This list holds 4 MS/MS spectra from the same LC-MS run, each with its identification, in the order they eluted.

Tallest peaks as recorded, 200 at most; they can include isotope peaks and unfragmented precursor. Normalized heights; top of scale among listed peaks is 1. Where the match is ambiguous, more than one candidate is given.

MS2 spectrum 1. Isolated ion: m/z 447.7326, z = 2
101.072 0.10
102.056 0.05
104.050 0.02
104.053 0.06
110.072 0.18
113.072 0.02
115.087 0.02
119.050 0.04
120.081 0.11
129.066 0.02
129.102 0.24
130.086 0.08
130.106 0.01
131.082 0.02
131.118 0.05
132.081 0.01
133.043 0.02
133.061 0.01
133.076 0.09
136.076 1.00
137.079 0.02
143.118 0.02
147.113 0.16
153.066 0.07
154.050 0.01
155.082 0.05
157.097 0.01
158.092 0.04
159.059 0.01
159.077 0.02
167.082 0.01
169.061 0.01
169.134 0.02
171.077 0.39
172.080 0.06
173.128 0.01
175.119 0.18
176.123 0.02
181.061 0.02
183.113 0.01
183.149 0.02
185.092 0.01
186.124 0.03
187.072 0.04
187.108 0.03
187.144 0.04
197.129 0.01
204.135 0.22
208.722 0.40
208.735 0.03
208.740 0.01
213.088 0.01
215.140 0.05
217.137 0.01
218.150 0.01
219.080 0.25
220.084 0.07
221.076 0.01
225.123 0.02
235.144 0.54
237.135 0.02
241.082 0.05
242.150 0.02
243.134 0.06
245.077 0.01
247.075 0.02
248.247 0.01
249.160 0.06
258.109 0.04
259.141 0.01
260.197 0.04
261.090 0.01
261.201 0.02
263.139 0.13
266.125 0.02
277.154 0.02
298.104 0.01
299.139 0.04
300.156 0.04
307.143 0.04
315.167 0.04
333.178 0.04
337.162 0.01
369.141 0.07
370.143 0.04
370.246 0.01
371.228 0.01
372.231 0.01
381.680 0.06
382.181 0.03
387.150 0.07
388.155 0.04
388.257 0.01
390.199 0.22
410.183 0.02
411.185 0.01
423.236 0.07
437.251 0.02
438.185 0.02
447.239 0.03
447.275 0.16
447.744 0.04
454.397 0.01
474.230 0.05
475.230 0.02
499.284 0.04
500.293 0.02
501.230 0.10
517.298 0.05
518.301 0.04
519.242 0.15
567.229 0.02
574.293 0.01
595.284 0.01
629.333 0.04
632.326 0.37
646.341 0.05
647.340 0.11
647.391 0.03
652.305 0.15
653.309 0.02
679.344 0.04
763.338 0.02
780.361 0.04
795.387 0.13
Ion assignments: 147.113 [y1]; 204.135 [y2]; 333.178 [y3]; 390.199 [y4]; 519.242 [y5]; 632.326 [y6]; 795.387 [y7]; 263.139 [b2]; 129.102 [y1-H2O]; 130.086 [y1-NH3]; 186.124 [y2-H2O]; 187.108 [y2-NH3]; 315.167 [y3-H2O]; 501.230 [y5-H2O]; 235.144 [a2]; 159.077 [int(EG-CO)]; 169.061 [int(EG-H2O)]; 187.072 [int(EG)]; 215.140 [int(LE-CO)]; 225.123 [int(LE-H2O)]; 243.134 [int(LE)]; 249.160 [int(YL-CO)]; 277.154 [int(YL)]; 300.156 [int(LEG)]; 102.056 [immonium E]; 136.076 [immonium Y]; 130.106 [y1-H2O isotope]; 137.079 [immonium Y isotope]
Possible identities:
  VYLEGEGK - confident

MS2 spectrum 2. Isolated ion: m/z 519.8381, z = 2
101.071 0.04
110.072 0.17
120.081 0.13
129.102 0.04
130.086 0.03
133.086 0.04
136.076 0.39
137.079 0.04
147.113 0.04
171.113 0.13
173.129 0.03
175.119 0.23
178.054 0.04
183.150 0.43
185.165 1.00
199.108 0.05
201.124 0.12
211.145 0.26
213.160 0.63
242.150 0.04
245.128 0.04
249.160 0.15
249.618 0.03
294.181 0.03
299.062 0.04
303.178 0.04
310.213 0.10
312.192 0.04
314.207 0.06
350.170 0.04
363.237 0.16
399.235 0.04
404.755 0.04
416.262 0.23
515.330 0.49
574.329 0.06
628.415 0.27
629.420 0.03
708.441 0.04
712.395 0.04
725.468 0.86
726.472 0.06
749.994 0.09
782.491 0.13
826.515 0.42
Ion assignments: 175.119 [y1]; 303.178 [y2]; 416.262 [y3]; 515.330 [y4]; 628.415 [y5]; 725.468 [y6]; 363.237 [y6++]; 826.515 [y7]; 213.160 [b2]; 314.207 [b3]; 399.235 [y3-NH3]; 708.441 [y6-NH3]; 404.755 [y7-H2O++]; 185.165 [a2]; 171.113 [int(TP-CO)]; 173.129 [int(VT-CO)]; 183.150 [int(PI-CO)]; 199.108 [int(TP)]; 201.124 [int(VT)]; 211.145 [int(PI)]; 242.150 [int(LQ)]; 294.181 [int(TPI-H2O)]; 310.213 [int(PIV)]; 312.192 [int(TPI)]; 101.071 [immonium Q]; 629.420 [y5 isotope]; 726.472 [y6 isotope]
Possible identities:
  LVTPIVLQR - confident

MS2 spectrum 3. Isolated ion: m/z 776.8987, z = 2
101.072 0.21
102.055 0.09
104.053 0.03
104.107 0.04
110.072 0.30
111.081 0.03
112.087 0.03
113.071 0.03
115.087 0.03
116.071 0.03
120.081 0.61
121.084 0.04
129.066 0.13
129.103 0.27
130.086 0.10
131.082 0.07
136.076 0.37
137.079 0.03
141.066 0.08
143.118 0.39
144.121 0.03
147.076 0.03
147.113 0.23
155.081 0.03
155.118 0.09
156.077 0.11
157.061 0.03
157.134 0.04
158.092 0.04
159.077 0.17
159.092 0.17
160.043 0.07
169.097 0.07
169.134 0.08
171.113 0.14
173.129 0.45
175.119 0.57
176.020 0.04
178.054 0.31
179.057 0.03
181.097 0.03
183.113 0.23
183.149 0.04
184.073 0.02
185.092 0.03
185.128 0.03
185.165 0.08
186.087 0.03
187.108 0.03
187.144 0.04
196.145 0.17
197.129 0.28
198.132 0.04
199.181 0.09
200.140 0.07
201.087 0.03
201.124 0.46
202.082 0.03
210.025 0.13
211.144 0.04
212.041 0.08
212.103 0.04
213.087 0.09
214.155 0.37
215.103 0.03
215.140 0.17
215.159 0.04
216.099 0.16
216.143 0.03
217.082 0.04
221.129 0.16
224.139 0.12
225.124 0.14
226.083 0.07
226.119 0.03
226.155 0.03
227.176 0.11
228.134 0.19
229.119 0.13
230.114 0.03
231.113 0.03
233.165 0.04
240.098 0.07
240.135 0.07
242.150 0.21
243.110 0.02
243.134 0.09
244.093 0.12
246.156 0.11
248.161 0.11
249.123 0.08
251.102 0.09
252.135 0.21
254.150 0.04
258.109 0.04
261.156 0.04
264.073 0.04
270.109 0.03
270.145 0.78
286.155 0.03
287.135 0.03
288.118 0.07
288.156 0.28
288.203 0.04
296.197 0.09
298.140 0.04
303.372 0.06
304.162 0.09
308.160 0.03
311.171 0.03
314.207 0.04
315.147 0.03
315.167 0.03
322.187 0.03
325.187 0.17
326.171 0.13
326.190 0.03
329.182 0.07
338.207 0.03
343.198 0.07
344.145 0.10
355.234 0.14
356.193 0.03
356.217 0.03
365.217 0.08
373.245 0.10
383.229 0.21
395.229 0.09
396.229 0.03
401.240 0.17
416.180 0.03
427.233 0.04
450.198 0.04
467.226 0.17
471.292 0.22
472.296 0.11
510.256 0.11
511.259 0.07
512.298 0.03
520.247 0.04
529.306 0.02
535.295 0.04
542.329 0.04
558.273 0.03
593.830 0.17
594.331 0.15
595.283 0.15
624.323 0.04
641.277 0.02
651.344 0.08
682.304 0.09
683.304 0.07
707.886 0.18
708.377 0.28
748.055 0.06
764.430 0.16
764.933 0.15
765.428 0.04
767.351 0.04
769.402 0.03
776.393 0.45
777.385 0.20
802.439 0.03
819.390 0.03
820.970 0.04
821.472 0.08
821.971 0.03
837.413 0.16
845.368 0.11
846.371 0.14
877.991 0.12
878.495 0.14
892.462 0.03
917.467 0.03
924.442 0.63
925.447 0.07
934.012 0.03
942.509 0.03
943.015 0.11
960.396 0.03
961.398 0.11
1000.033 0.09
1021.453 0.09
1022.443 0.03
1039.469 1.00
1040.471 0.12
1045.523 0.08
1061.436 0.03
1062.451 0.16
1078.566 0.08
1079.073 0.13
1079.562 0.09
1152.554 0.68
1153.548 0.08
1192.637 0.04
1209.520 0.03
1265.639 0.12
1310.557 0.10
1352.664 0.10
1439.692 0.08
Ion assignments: 175.119 [y1]; 304.162 [y2]; 467.226 [y3]; 595.283 [y4]; 837.413 [y6]; 924.442 [y7]; 1039.469 [y8]; 1152.554 [y9]; 1265.639 [y10]; 1352.664 [y11]; 1439.692 [y12]; 201.124 [b2]; 288.156 [b3]; 401.240 [b4]; 158.092 [y1-NH3]; 287.135 [y2-NH3]; 450.198 [y3-NH3]; 1021.453 [y8-H2O]; 1022.443 [y8-NH3]; 624.323 [y10-H2O++]; 183.113 [b2-H2O]; 270.145 [b3-H2O]; 383.229 [b4-H2O]; 173.129 [a2]; 373.245 [a4]; 296.197 [int(SLL-H2O)]; 314.207 [int(SLL)]; 101.072 [immonium Q]; 102.055 [immonium E]; 112.087 [immonium R-NH3]; 136.076 [immonium Y]; 137.079 [immonium Y isotope]; 925.447 [y7 isotope]; 1040.471 [y8 isotope]; 1153.548 [y9 isotope]
Possible identities:
  LSSLLDSELQYER - confident

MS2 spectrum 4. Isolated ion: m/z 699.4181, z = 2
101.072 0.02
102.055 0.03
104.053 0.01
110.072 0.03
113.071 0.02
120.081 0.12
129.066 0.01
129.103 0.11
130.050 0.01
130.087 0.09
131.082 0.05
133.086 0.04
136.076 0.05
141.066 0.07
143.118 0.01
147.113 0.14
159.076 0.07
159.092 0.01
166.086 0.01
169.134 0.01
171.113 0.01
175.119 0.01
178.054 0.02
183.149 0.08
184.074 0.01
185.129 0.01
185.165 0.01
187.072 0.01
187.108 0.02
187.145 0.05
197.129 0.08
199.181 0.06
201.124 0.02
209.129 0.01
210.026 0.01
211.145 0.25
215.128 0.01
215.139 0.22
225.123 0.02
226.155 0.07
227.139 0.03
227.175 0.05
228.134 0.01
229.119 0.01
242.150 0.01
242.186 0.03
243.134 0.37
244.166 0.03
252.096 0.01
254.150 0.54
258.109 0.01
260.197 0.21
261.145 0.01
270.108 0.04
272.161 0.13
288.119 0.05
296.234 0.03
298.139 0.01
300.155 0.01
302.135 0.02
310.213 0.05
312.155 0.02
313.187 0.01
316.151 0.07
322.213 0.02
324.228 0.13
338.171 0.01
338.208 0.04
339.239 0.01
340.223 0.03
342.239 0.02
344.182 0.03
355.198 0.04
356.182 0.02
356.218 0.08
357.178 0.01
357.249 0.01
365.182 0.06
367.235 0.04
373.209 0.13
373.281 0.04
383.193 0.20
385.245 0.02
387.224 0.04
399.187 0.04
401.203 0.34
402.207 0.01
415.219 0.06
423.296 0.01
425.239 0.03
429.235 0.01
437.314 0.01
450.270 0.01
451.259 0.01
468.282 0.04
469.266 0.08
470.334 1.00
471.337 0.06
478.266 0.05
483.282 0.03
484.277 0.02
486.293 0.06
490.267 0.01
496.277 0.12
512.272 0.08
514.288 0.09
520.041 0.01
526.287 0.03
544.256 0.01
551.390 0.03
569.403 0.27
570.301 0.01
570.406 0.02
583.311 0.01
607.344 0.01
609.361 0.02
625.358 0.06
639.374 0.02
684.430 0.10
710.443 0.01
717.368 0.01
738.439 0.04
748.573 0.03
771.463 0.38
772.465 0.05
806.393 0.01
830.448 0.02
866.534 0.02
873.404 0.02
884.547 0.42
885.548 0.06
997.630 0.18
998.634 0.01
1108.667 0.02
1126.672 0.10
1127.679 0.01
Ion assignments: 147.113 [y1]; 260.197 [y2]; 373.281 [y3]; 470.334 [y4]; 569.403 [y5]; 684.430 [y6]; 771.463 [y7]; 884.547 [y8]; 997.630 [y9]; 1126.672 [y10]; 159.076 [b2]; 272.161 [b3]; 401.203 [b4]; 514.288 [b5]; 129.103 [y1-H2O]; 130.087 [y1-NH3]; 242.186 [y2-H2O]; 866.534 [y8-H2O]; 1108.667 [y10-H2O]; 141.066 [b2-H2O]; 254.150 [b3-H2O]; 383.193 [b4-H2O]; 496.277 [b5-H2O]; 609.361 [b6-H2O]; 131.082 [a2]; 244.166 [a3]; 373.209 [a4]; 486.293 [a5]; 169.134 [int(VP-CO)]; 183.149 [int(PL-CO)]; 187.145 [int(TI-CO)]; 197.129 [int(VP)]; 199.181 [int(IL-CO)]; 201.124 [int(LS)]; 211.145 [int(PL)]; 215.139 [int(TI)]; 225.123 [int(IE-H2O)]; 227.175 [int(IL)]; 243.134 [int(IE)]; 298.139 [int(LSD-H2O)]; 302.135 [int(SDV)]; 310.213 [int(VPL)]; 312.155 [int(DVP)]; 316.151 [int(LSD)]; 324.228 [int(PLI)]; 338.208 [int(IEI-H2O)]; 344.182 [int(TIE)]; 356.218 [int(IEI)]; 399.187 [int(SDVP)]; 415.219 [int(LSDV)]; 423.296 [int(VPLI)]; 425.239 [int(DVPL)]; 429.235 [int(ILSD)]; 102.055 [immonium E]; 402.207 [b4 isotope]; 471.337 [y4 isotope]; 570.406 [y5 isotope]; 772.465 [y7 isotope]; 885.548 [y8 isotope]; 998.634 [y9 isotope]; 1127.679 [y10 isotope]
Possible identities:
  GTIEILSDVPLIK - confident

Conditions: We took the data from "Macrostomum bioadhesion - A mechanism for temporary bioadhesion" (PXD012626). The sample comes from Macrostomum lignano. Proteins were digested with trypsin. The peptide ions were fragmented by HCD; the mass spectrometer was Q Exactive.